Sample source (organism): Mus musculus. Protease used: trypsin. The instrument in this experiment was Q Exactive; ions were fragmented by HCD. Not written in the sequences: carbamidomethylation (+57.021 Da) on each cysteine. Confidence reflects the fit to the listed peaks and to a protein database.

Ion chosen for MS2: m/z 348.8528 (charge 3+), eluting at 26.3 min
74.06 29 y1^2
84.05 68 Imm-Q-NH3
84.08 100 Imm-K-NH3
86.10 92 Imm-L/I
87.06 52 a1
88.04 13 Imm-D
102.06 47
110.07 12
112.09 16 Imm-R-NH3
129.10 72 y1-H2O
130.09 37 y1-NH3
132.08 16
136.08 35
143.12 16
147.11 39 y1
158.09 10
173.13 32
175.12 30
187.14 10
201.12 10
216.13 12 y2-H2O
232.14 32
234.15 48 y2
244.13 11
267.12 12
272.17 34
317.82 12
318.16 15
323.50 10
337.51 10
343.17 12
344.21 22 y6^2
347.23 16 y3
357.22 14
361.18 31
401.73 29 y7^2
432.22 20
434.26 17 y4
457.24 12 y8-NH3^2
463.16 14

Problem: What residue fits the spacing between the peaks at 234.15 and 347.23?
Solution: Peak-to-peak difference 113.08; matches leucine or isoleucine (L/I), residue mass 113.08.

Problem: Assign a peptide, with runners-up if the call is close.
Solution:
* NQDRPSLSK (99%)

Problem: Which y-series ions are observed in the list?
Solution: y1, y2, y3, y4, y6 and y7.